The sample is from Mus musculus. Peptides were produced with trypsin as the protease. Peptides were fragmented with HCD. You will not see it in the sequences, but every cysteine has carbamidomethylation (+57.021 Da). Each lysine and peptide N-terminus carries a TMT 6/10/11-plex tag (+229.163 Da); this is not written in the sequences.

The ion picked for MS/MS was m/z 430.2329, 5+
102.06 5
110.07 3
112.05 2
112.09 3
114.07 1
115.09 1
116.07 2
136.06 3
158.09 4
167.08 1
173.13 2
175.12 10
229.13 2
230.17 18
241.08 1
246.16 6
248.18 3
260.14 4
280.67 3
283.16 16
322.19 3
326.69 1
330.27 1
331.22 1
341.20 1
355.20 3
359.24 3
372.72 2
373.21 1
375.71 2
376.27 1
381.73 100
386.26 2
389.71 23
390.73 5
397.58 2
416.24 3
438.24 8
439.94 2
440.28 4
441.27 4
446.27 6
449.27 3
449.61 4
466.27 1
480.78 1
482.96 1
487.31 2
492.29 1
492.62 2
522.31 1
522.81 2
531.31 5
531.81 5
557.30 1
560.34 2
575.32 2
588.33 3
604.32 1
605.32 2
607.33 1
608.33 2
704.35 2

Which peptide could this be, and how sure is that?
HREGS[Phospho]PLKEESLAR
Posterior probability: 0.99
Runners-up: -

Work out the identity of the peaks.
102.06 [Imm-E]; 110.07 [Imm-H]; 112.09 [Imm-R-NH3]; 158.09 [y1-NH3]; 175.12 [y1]; 229.13 [y2-NH3]; 230.17 [intact tag]; 246.16 [y2]; 326.69 [b3^2+]; 355.20 [b4^2+]; 359.24 [y3]; 389.71 [b5-H3PO4^2+]; 438.24 [b6-H3PO4^2+]; 446.27 [y4]; 522.31 [y7-H2O^2+]; 531.31 [y7^2+]; 531.81 [y7^2+ isotope]; 557.30 [y5-H2O]; 575.32 [y5]; 704.35 [y6]